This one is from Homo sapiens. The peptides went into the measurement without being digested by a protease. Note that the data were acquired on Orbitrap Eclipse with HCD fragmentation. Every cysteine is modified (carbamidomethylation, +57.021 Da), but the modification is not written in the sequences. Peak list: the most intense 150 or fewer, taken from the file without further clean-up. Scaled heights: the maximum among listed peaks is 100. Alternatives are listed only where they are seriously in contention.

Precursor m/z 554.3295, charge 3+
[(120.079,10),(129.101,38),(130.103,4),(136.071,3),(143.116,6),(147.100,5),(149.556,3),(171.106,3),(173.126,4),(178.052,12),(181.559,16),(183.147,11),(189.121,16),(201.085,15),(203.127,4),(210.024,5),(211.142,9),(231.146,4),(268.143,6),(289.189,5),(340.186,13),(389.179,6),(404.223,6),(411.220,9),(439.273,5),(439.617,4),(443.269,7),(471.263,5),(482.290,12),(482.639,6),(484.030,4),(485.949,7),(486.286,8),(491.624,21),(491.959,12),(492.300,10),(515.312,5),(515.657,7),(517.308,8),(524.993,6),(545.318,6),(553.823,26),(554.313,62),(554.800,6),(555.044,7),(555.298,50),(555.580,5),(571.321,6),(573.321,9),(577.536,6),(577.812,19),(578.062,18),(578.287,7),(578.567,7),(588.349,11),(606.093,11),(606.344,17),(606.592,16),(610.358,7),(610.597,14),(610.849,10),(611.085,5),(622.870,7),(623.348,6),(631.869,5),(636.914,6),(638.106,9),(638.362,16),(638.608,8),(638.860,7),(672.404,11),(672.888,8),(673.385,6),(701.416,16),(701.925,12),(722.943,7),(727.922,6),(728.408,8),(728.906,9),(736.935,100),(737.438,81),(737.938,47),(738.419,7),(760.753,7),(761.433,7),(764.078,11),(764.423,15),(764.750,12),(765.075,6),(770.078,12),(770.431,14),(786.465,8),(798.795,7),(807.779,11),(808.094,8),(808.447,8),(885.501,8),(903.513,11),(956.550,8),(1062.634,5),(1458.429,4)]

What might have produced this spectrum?
KFQLAKFKAPLEAVA
How sure: 0.99

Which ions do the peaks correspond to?
mz,ion
189.121,y2
404.223,b3
517.308,b4
588.349,b5
1062.634,b9
701.416,b12(2+)
736.935,b13(2+)
786.465,b14(2+)
571.321,b5-NH3
727.922,b13-H2O(2+)
728.408,b13-NH3(2+)
340.186,int. PLE
411.220,int. APLE
120.079,F immonium
728.906,b13-NH3(2+) M+1
737.438,b13(2+) M+1
737.938,b13(2+) M+2

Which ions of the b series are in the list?
b3, b4, b5, b9, b12, b13 and b14.

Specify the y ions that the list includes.
y2.

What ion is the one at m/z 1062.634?
m/z 1062.634 is due to b9, that is, the first 9 residues (KFQLAKFKA), charge 1+.

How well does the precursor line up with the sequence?
From the calculated m/z, 554.3310, an error of -2.7 ppm follows.